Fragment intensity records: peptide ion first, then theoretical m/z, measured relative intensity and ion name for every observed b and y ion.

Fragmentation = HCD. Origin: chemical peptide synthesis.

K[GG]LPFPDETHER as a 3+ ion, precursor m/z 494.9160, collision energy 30
175.1190/8 y1
221.1139/2 y3^2+
227.1446/1 b3^2+
271.6377/5 y4^2+
304.1616/3 y2
336.1590/3 y5^2+
356.2292/17 b2
393.6725/3 y6^2+
441.2205/8 y3
442.1989/63 y7^2+
453.2820/2 b3
515.7331/18 y8^2+
542.2681/10 y4
564.2595/34 y9^2+
600.3504/6 b4
620.8015/5 y10^2+
671.3107/12 y5
786.3376/13 y6
883.3904/100 y7
1030.4589/6 y8
1127.5116/1 y9

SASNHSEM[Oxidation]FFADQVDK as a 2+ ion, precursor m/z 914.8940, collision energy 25
147.1128/54 y1
159.0764/10 b2
246.1084/4 b3
262.1397/97 y2
360.1514/4 b4
361.2082/48 y3
489.2667/100 y4
497.2103/80 b5
504.1980/5 b9^2+
584.2423/39 b6
604.2937/42 y5
613.2507/7 b11^2+
670.7642/18 b12^2+
675.3308/46 y6
713.2849/35 b7
734.7935/27 b13^2+
735.3219/57 y12^2+
784.3278/17 b14^2+
792.3434/29 y13^2+
822.3992/42 y7
835.8594/55 y14^2+
841.8412/16 b15^2+
860.3203/29 b8
871.3779/9 y15^2+
969.4677/31 y8
1007.3887/32 b9
1116.5031/19 y9
1154.4572/40 b10
1225.4943/29 b11
1245.5457/24 y10
1332.5776/64 y11
1340.5212/47 b12
1468.5797/16 b13
1567.6482/28 b14
1682.6752/20 b15

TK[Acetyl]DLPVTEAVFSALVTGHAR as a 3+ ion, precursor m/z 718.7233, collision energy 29
175.1190/6 y1
246.1561/5 y2
272.1605/56 b2
320.6799/3 y6^2+
377.2219/3 y7^2+
383.2150/5 y3
387.1874/85 b3
399.2238/16 b7^2+
440.2365/36 y4
456.2565/5 y9^2+
463.7451/32 b8^2+
499.2637/76 b9^2+
500.2715/38 b4
529.7907/12 y10^2+
541.2841/62 y5
548.7979/39 b10^2+
579.3250/5 y11^2+
597.3243/23 b5
622.3321/12 b11^2+
640.3525/68 y6
679.3647/4 y13^2+
696.3926/19 b6
729.8886/20 y14^2+
753.4366/56 y7
779.4229/16 y15^2+
797.4404/5 b7
824.4737/41 y8
827.9492/97 y16^2+
884.4912/23 y17^2+
911.5057/84 y9
926.4829/5 b8
942.0047/23 y18^2+
997.5201/28 b9
1058.5741/100 y10
1096.5885/11 b10
1157.6426/33 y11
1228.6797/17 y12
1357.7223/4 y13
1458.7699/9 y14

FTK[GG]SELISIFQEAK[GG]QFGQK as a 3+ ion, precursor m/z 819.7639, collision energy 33
147.1128/26 y1
249.1234/9 b2
332.1928/31 y3
354.1716/8 b5^2+
425.2325/10 y6^2+
460.7511/10 y7^2+
479.2613/34 y4
491.2613/15 b3
578.2933/10 b4
589.3016/13 y9^2+
607.3198/35 y5
662.8359/13 y10^2+
707.3359/14 b5
719.3779/7 y11^2+
762.8939/11 y12^2+
769.3985/6 b12^2+
819.4359/94 y13^2+
820.4199/100 b6
849.4577/44 y6
920.4948/71 y7
933.5040/25 b7
1020.5360/32 b8
1049.5375/64 y8
1133.6201/15 b9
1177.5961/50 y9
1324.6644/55 y10
1524.7805/15 y12

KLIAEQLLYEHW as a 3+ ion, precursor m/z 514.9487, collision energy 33
205.0972/11 y1
242.1863/5 b2
278.1787/6 b5^2+
317.6346/8 y4^2+
342.1561/100 y2
342.2080/11 b6^2+
355.2704/21 b3
374.1767/9 y5^2+
398.7500/2 b7^2+
426.3075/22 b4
471.1987/24 y3
555.3501/34 b5
634.2620/68 y4
683.4086/59 b6
747.3461/46 y5
796.4927/31 b7
860.4301/12 y6
909.5768/2 b8

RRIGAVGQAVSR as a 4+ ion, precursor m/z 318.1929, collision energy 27
157.1084/1 b2^2+
175.1190/21 y1
181.1133/4 y3^2+
242.1611/3 b4^2+
262.1510/100 y2
277.6797/23 b5^2+
327.2139/20 b6^2+
355.7246/69 b7^2+
361.2194/60 y3
419.7539/78 b8^2+
432.2565/40 y4
455.2725/18 b9^2+
554.3521/2 b5
653.4205/1 b6
710.4420/2 b7
838.5006/1 b8

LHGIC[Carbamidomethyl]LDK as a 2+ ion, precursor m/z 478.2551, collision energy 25
147.1128/7 y1
251.1503/55 b2
262.1397/5 y2
308.1717/4 b3
375.2238/2 y3
421.2558/2 b4
421.7131/100 y7^2+
535.2545/4 y4
581.2864/3 b5
648.3385/3 y5
694.3705/2 b6
705.3600/73 y6
809.3975/5 b7
842.4189/3 y7

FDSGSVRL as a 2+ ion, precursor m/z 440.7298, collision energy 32
132.1019/9 y1
263.1026/23 b2
288.2030/3 y2
387.2714/4 y3
474.3035/9 y4
531.3250/22 y5
618.3569/100 y6
733.3839/48 y7